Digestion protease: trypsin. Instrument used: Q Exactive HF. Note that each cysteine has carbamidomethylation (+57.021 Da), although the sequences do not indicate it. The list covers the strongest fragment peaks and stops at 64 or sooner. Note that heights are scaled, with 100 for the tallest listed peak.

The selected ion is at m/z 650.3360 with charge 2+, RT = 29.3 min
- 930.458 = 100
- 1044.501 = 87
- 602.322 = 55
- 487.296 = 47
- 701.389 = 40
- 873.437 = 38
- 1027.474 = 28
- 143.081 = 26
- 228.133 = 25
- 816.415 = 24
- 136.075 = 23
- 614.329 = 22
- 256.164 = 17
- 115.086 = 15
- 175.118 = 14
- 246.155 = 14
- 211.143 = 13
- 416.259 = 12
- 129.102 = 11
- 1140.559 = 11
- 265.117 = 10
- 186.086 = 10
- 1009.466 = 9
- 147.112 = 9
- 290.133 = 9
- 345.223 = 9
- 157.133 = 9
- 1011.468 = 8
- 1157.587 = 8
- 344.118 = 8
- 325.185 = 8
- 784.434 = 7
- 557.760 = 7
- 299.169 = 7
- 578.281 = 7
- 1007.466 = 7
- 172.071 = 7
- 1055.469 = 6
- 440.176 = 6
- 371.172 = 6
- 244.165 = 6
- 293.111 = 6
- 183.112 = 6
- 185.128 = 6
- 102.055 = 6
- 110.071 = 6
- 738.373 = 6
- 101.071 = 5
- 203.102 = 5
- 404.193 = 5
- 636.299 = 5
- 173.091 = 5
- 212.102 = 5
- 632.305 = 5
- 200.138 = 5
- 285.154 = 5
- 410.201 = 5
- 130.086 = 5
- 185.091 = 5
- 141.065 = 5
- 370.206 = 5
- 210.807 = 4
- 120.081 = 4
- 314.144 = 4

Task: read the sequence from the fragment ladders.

Taking the precursor at m/z 650.3360 with its charge of 2+, we get a neutral mass of 1298.657 Da.

Beginning at water plus a proton (19.018), read the y ions from the C-terminus:
y1 175.118: +156.100 = R
y2 246.155: +71.037 = A
y3 345.223: +99.068 = V
y4 416.259: +71.036 = A
y5 487.296: +71.037 = A
y6 602.322: +115.026 = D
y7 701.389: +99.067 = V
y8 816.415: +115.026 = D
y9 873.437: +57.022 = G
y10 930.458: +57.021 = G
y11 1044.501: +114.043 = N
y12 1157.587: +113.086 = L/I
Difference between MH+ and the last y ion: 142.08 = a gap consistent with A + A

b ions, from the N-terminus, starting at a proton (1.007):
b2 143.081: +142.074 = a gap consistent with A + A
b3 256.164: +113.083 = L/I
b4 370.206: +114.042 = N

Result: [gap 142.074]LNGGDVDAAVAR, incomplete where a mass is shown. Each L may be isoleucine.

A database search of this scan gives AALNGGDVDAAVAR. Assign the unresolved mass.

- AA: calculated 142.074, observed 142.074
The whole peptide comes to 1298.658 Da, against 1298.657 measured.

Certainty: 99%
Peak labels: [(115.086, "a2"), (143.081, "b2"), (157.133, "internal-AL-CO"), (172.071, "internal-NG"), (175.118, "y1"), (185.128, "internal-AL"), (200.138, "internal-LN-CO"), (228.133, "internal-LN"), (246.155, "y2"), (256.164, "b3"), (285.154, "internal-LNG"), (299.169, "internal-ALN"), (344.118, "internal-NGGD"), (345.223, "y3"), (370.206, "b4"), (410.201, "b5-NH3"), (416.259, "y4"), (487.296, "y5"), (602.322, "y6"), (701.389, "y7"), (816.415, "y8"), (873.437, "y9"), (930.458, "y10"), (1027.474, "y11-NH3"), (1044.501, "y11"), (1140.559, "y12-NH3"), (1157.587, "y12")]